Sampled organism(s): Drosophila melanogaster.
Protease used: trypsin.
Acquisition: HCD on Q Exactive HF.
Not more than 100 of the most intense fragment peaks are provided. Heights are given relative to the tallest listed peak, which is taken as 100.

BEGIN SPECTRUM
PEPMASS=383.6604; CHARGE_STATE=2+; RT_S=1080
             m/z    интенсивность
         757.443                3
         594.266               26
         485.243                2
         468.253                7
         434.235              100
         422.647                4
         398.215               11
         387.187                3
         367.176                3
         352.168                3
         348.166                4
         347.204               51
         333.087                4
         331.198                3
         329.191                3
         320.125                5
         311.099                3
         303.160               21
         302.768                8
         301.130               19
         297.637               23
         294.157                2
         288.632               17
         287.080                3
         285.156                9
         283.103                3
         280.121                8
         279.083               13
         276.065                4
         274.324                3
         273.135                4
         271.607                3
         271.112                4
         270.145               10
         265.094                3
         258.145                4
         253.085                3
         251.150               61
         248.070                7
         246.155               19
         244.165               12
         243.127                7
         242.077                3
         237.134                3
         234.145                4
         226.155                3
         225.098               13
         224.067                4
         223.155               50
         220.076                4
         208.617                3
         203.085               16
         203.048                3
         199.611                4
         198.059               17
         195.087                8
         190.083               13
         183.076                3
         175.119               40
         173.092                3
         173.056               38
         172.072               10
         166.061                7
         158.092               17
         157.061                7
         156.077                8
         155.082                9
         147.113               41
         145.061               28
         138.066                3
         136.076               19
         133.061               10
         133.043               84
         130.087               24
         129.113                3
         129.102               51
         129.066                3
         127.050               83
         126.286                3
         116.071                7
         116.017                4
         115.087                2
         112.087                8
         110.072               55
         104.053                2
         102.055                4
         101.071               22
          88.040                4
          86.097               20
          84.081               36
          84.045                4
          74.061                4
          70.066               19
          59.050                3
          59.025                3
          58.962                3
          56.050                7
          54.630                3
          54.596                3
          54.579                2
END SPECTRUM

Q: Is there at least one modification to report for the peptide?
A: Yes. Modification entry: carbamidomethylation on C3.

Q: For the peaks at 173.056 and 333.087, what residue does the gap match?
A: The interval measures 160.031 and matches cysteine (C) with carbamidomethylation, residue mass 160.031.

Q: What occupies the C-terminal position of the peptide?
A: Arginine, R.

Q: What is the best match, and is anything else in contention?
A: {"GDC(cam)STAR": "99%"}

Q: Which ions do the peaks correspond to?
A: 175.119 (y(1)); 246.155 (y(2)); 347.204 (y(3)); 434.235 (y(4)); 594.266 (y(5)); 297.637 (y(5)(2+)); 173.056 (b(2)); 333.087 (b(3)); 158.092 (y(1)-NH3); 329.191 (y(3)-H2O); 208.617 (y(4)-H2O(2+)); 288.632 (y(5)-H2O(2+)); 145.061 (a(2)); 74.061 (imm. T); 88.040 (imm. D); 112.087 (imm. R-NH3); 129.113 (imm. R); 133.043 (imm. C(cam))

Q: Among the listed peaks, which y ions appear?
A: y1, y2, y3, y4 and y5.

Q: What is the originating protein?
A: GH15296p (Scp1, Q8MSI2), residues 44 to 50.

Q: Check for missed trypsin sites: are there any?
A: No, none.

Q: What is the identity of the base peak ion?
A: The ion y(4) accounts for m/z 434.235: the last 4 residues (STAR), charge 1+.